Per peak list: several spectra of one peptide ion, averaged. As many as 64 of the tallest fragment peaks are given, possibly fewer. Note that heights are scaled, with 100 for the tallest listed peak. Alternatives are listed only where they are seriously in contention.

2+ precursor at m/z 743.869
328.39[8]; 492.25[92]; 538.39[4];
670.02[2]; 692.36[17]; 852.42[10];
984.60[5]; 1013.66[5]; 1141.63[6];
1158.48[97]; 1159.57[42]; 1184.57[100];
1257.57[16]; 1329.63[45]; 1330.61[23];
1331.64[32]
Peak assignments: {"b2+": 492.25, "y7+": 692.36, "b6+": 852.42, "a7+": 984.60, "y11-NH3+": 1141.63, "y11+": 1158.48, "y11+ iso1": 1159.57, "b9+": 1184.57}
ID: [TMT6plex]-VYVFGGC[Carbamidomethyl]GDAGR
Probability correct: 0.90
Monoisotopic mass: 1485.7237 Da; Intensity explained: 73%; Residues whose order the peaks leave open: V3-G5, C7-D9, A10-R12

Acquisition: The sample was prepared from Zea mays. Fragmentation used: CID. The fragment scans are low resolution (about ±0.5 m/z).